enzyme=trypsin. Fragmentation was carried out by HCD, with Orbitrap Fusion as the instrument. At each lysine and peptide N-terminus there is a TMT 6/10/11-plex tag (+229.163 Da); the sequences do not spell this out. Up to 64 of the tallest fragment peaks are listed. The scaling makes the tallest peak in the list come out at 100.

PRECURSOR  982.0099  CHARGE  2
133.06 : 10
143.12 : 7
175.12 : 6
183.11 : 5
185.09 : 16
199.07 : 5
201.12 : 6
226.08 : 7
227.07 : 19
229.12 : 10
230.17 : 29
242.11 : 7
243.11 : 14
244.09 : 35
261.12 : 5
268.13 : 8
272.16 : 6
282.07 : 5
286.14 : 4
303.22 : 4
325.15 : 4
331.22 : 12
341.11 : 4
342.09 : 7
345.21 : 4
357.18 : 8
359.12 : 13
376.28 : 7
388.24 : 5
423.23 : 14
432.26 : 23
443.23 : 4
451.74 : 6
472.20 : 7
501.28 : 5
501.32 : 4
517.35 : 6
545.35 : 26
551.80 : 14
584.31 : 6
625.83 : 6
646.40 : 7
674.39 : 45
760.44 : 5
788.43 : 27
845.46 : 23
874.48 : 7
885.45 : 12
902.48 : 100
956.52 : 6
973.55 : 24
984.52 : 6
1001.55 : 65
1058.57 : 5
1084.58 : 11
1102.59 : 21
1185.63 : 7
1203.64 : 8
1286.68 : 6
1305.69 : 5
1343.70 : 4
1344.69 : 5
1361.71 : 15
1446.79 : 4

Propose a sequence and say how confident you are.
TTLENGGVTTTGILDQN (99%)

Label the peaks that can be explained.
{"133.06": "y1", "183.11": "VT-H2O internal", "201.12": "VT internal", "229.12": "LD internal", "230.17": "whole tag", "243.11": "y2-H2O", "244.09": "y2-NH3", "261.12": "y2", "272.16": "TGI internal", "303.22": "a1", "331.22": "b1", "357.18": "LEN internal", "359.12": "y3-NH3", "432.26": "b2", "472.20": "y4-NH3", "517.35": "a3", "545.35": "b3", "646.40": "a4", "674.39": "b4", "760.44": "a5", "788.43": "b5", "845.46": "b6", "874.48": "a7", "885.45": "b7-NH3", "902.48": "b7", "973.55": "a8", "984.52": "b8-NH3", "1001.55": "b8", "1084.58": "b9-H2O", "1102.59": "b9", "1185.63": "b10-H2O", "1203.64": "b10", "1286.68": "b11-H2O", "1343.70": "b12-H2O", "1344.69": "b12-NH3", "1361.71": "b12"}